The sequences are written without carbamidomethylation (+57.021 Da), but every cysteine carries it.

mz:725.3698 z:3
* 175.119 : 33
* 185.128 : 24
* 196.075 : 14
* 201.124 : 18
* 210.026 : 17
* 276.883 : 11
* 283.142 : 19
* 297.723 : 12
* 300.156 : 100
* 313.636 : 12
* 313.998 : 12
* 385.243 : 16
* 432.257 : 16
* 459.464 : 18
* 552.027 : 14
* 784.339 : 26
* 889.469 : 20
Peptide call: LADIVQNSSLEDSQIEKER
P(correct): 0.90
Elemental formula: C90H152N26O36; Calculated mass: 2173.0863 Da; Matched intensity: 55%; Source protein: Cytochrome b-c1 complex subunit 1, mitochondrial (Uqcrc1, Q9CZ13); Protein's organism: Mus musculus; Neutral mass: 2173.088 Da; Stretches of unproven order: L1-A2, I4-D12, S13-E16, K17-E18
Annotation:
* 175.119 : 33 = y1
* 185.128 : 24 = b2
* 196.075 : 14 = ?
* 201.124 : 18 = int SL
* 210.026 : 17 = ?
* 276.883 : 11 = ?
* 283.142 : 19 = ?
* 297.723 : 12 = ?
* 300.156 : 100 = b3
* 313.636 : 12 = ?
* 313.998 : 12 = ?
* 385.243 : 16 = ?
* 432.257 : 16 = y3
* 459.464 : 18 = ?
* 552.027 : 14 = ?
* 784.339 : 26 = ?
* 889.469 : 20 = y7

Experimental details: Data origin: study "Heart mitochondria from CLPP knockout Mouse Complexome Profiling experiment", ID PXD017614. The analysed material came from Mus musculus. Recorded for this sample: material: heart mitochondria; extract: digitonin, BN-PAGE gel slices. The proteins were cleaved with trypsin. Instrument: Q Exactive. Fragments with a clear isotope pattern were recalculated as singly charged ions.